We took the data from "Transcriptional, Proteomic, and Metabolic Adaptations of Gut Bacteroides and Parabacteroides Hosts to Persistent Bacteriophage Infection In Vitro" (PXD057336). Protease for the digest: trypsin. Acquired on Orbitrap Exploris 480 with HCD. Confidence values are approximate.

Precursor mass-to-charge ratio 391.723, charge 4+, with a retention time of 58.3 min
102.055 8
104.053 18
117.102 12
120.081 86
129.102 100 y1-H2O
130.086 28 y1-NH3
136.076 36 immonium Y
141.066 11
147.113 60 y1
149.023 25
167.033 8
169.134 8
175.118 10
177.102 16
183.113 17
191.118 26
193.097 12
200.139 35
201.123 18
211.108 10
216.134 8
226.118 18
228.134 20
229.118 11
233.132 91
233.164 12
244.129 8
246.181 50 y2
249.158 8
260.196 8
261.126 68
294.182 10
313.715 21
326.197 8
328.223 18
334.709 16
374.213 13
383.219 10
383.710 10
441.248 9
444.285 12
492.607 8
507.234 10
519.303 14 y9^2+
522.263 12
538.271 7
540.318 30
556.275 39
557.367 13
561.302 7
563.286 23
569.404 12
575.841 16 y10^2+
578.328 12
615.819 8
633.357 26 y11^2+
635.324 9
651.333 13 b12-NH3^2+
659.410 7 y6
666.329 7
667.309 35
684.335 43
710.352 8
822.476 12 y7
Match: ANLDLSKYGIKDVK (99%)
Chemical formula: C70H118N18O22; Intensity explained: 27%; Protein match: Phosphoenolpyruvate carboxykinase (ATP) (pckA, A0A6N2V4I3); Location: 2-15; Species: Bacteroides intestinalis